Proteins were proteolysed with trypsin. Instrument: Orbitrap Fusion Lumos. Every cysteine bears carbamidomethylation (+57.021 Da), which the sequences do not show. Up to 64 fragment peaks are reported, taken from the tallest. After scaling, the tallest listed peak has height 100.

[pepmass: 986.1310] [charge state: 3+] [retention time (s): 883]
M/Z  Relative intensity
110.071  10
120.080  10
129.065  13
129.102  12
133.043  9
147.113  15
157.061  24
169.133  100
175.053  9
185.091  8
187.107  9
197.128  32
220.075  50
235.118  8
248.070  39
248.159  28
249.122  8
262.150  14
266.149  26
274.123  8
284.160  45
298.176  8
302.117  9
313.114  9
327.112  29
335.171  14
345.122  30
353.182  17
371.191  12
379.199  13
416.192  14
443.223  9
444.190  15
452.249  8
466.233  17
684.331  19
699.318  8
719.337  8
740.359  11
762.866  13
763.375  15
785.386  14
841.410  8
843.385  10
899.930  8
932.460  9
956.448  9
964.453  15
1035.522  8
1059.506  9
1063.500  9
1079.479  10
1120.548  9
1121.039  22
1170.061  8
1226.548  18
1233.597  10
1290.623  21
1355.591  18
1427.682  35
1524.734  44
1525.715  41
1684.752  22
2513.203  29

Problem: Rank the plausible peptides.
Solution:
- CSPVSSVGNSALLCPHGGLMFTFASMTK - confident

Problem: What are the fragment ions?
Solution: 147.113: y1 | 248.159: y2 | 379.199: y3 | 466.233: y4 | 684.331: y6 | 785.386: y7 | 932.460: y8 | 1063.500: y9 | 1233.597: y11 | 1290.623: y12 | 1427.682: y13 | 1524.734: y14 | 762.866: y14^2 | 1684.752: y15 | 1120.548: y21^2 | 1170.061: y22^2 | 2513.203: y24 | 248.070: b2 | 345.122: b3 | 444.190: b4 | 129.102: y1-H2O | 327.112: b3-H2O | 699.318: b7-H2O | 133.043: a1 | 220.075: a2 | 169.133: internal PV-CO | 185.091: internal SP | 187.107: internal VS | 197.128: internal PV | 235.118: internal PH | 249.122: internal FT | 266.149: internal SPV-H2O | 274.123: internal LC | 284.160: internal SPV | 371.191: internal SPVS | 110.071: H immonium | 120.080: F immonium | 763.375: y14^2 isotope

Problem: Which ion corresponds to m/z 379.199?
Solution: The ion at m/z 379.199 is y3, corresponding to the last 3 residues (MTK), charge 1+.

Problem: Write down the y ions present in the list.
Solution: y1, y2, y3, y4, y6, y7, y8, y9, y11, y12, y13, y14, y15, y21, y22 and y24.